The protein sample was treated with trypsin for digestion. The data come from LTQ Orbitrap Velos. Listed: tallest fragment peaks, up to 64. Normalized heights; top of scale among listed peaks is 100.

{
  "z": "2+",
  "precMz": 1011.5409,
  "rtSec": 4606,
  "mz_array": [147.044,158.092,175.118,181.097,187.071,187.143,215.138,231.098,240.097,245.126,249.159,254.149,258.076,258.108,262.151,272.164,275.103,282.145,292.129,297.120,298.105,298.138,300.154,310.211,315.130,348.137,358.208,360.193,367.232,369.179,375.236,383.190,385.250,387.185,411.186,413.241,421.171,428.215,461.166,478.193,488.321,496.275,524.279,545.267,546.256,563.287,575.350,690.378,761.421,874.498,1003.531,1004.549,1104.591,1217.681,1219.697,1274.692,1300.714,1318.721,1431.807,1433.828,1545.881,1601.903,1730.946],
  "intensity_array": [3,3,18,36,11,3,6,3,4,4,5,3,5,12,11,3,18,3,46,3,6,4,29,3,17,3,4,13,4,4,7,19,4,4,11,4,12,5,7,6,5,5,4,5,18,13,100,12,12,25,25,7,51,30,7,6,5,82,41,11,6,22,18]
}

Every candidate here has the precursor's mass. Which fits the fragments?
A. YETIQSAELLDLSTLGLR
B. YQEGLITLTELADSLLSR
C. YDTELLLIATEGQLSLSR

(B)

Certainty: 99%
Matched peaks: {"y1-NH3": 158.092, "y1": 175.118, "internal-EG": 187.071, "internal-IT-CO": 187.143, "internal-IT": 215.138, "internal-TE": 231.098, "internal-QE-H2O": 240.097, "y2-NH3": 245.126, "internal-QE": 258.108, "y2": 262.151, "b2-NH3": 275.103, "internal-EGL-H2O": 282.145, "b2": 292.129, "internal-QEG-H2O": 297.120, "internal-EGL": 300.154, "internal-QEG": 315.130, "y3-NH3": 358.208, "y3": 375.236, "internal-LADS": 387.185, "internal-EGLI": 413.241, "b3": 421.171, "internal-QEGL": 428.215, "b4-NH3": 461.166, "b4": 478.193, "y4": 488.321, "y5": 575.350, "y6": 690.378, "y7": 761.421, "y8": 874.498, "y9": 1003.531, "y10": 1104.591, "y11": 1217.681, "y12-H2O": 1300.714, "y12": 1318.721, "y13": 1431.807, "y15": 1601.903, "y16": 1730.946}